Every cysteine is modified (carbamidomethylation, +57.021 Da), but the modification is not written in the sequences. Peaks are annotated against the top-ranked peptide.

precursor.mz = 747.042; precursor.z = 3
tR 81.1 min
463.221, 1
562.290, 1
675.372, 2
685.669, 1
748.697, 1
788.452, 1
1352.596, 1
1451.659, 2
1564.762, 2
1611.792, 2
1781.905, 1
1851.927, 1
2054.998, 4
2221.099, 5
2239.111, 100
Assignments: 463.221 [y5], 562.290 [y6 +V], 675.372 [y7 +L], 788.452 [y8 +L], 1611.792 [y16], 1781.905 [y18 +GI], 2054.998 [y21 +SDA], 685.669 [y21+++], 1352.596 [b14], 1451.659 [b15 +V], 1564.762 [b16 +L], 2239.111 [p]
Peptide call: ALSDAGITASELGQVLLVGGSSR plus a calcium ion in place of two protons (+37.947 Da), site not determined
Probability correct: 40%

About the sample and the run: Digestion: trypsin.